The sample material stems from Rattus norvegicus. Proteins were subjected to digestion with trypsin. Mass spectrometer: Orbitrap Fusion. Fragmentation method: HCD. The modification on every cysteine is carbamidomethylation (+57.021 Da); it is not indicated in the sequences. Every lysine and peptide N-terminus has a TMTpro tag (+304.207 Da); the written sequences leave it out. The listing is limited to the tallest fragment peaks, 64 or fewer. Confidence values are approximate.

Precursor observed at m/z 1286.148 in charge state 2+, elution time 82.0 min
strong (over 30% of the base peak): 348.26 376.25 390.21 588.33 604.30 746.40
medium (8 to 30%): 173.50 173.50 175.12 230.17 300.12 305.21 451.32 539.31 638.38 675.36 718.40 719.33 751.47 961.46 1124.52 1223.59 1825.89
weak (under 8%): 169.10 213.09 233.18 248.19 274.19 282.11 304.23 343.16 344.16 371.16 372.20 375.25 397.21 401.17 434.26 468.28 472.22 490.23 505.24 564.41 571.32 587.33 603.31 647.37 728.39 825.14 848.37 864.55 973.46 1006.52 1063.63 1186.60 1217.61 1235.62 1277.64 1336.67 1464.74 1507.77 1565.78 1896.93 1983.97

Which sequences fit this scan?
APDSAPYTQLVYLEDVDQSR
Estimated confidence: 0.99

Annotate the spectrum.
int. AP (169.10); y1 (175.12); int. PD (213.09); int. PDS-H2O (282.11); int. PDS (300.12); cleaved tag (305.21); int. VDQ (343.16); a1 (348.26); int. PDSA (371.16); y3-H2O (372.20); b1 (376.25); y3 (390.21); int. PYTQ (490.23); y4 (505.24); b3 (588.33); int. PYTQL (603.31); y5 (604.30); a4 (647.37); b4 (675.36); a5 (718.40); y6 (719.33); b5-H2O (728.39); b5 (746.40); y7 (848.37); y8 (961.46); b7 (1006.52); y9 (1124.52); b9-H2O (1217.61); y10 (1223.59); b9 (1235.62); precursor-NH3²⁺ (1277.64); y11 (1336.67); y12 (1464.74); y13 (1565.78); y15 (1825.89); y16 (1896.93); y17 (1983.97)

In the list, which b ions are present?
b1, b3, b4, b5, b7 and b9.

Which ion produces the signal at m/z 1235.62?
That peak, m/z 1235.62, is b9: the first 9 residues (APDSAPYTQ), charge 1+.